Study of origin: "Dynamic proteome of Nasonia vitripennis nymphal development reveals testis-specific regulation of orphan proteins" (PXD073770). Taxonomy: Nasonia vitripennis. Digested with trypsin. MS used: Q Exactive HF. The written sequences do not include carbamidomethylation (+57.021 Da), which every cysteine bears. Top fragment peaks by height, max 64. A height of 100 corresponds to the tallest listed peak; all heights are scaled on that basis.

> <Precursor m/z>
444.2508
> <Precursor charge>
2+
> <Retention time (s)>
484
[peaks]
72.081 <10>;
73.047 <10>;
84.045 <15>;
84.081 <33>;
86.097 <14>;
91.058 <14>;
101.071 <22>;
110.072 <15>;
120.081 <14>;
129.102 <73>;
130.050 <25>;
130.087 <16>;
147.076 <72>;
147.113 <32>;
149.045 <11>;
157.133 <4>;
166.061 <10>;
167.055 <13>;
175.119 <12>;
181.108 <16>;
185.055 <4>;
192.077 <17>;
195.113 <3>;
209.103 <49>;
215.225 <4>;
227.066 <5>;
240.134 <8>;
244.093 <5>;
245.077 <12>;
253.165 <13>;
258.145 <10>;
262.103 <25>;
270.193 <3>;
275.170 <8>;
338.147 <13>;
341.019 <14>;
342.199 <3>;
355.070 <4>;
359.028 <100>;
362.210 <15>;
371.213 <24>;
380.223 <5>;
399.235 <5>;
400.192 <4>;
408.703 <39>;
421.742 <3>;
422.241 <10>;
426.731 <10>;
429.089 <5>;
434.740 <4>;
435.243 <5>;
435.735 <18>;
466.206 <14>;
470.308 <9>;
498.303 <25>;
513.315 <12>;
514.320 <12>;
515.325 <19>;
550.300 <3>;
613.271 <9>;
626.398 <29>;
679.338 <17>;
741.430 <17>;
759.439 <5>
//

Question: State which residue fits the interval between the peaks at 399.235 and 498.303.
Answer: The gap comes to 99.068. The residue that fits is valine (V), residue mass 99.068.

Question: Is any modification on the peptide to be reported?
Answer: None.

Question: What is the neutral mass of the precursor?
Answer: 886.487 Da. Working: subtract the proton mass 1.00728 from the m/z, then multiply by 2.

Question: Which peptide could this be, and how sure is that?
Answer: LREVKDQ, almost certain

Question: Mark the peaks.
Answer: 72.081 [immonium V], 84.045 [immonium E-H2O], 84.081 [immonium K-NH3], 86.097 [immonium L/I], 101.071 [immonium Q], 130.050 [y1-NH3+], 147.076 [y1+], 244.093 [y2-H2O+], 245.077 [y2-NH3+], 253.165 [b2-NH3+], 262.103 [y2+], 270.193 [b2+], 362.210 [b6-H2O++], 371.213 [b6++], 399.235 [b3+], 435.243 [parent-H2O++], 435.735 [parent-NH3++], 470.308 [a4+], 498.303 [b4+], 513.315 [internal REVK], 626.398 [b5+], 741.430 [b6+]